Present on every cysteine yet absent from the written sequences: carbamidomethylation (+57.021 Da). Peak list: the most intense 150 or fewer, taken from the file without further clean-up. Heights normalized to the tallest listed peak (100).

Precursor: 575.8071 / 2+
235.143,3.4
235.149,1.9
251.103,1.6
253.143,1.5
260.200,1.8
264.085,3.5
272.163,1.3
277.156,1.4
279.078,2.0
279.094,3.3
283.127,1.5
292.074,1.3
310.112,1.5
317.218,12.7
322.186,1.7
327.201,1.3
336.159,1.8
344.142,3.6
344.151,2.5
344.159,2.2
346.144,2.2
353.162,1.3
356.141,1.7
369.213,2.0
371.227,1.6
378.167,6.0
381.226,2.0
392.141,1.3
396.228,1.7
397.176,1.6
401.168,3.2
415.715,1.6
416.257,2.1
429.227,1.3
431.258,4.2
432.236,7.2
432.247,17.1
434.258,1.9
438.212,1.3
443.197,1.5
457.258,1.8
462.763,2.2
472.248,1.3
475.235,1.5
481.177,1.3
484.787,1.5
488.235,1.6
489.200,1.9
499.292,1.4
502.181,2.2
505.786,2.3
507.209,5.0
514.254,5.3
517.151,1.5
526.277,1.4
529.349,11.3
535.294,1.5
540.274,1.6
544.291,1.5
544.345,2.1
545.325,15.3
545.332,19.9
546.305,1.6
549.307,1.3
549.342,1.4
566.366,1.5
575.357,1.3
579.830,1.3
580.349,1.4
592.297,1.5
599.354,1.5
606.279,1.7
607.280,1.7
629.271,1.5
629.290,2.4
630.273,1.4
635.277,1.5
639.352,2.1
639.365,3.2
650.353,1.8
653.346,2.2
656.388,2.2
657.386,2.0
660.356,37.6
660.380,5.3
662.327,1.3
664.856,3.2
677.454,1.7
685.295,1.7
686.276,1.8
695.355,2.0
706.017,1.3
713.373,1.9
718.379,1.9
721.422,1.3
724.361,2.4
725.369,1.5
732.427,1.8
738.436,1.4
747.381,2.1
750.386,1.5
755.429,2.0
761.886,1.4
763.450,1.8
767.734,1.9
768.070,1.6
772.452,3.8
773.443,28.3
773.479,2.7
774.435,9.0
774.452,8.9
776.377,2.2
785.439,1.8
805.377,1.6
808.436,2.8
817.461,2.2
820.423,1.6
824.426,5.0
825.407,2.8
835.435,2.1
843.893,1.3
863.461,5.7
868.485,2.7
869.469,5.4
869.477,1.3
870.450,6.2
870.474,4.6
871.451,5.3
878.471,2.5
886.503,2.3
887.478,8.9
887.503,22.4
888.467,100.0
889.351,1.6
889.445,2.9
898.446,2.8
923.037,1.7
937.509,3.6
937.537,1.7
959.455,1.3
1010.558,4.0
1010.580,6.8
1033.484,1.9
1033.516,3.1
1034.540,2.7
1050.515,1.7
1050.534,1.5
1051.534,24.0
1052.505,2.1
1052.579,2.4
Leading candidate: VYN[+0.9840]LDIN[+0.9840]GLK (prob. 0.99)
Modified residues: deamidation on N3 and deamidation on N7; Calculated mass: 1149.5918 Da; Mass error: +6.9 ppm; Share of listed intensity explained: 44%; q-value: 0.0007; Measured neutral mass: 1149.600 Da; Order not fixed by the main ion series: L9-K10
Peak assignments: 260.20 y2, 317.22 y3, 432.25 y4, 545.33 y5, 660.36 y6, 773.44 y7, 888.47 y8, 1051.53 y9, 378.17 b3, 606.28 b5, 755.43 y7-H2O, 1033.52 y9-H2O, 235.14 a2, 401.17 internal-DIN[+0.9840]G, 507.21 internal-YN[+0.9840]LD, 774.45 y7 13C

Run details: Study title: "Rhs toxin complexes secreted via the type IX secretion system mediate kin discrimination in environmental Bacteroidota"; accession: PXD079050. Biological source: Chryseobacterium nematophagum. The sample: material: culture supernatant (secreted proteins); genotype: wild type; time: overnight culture; extract: TCA precipitation. Protein digestion was performed with trypsin. The data come from timsTOF HT.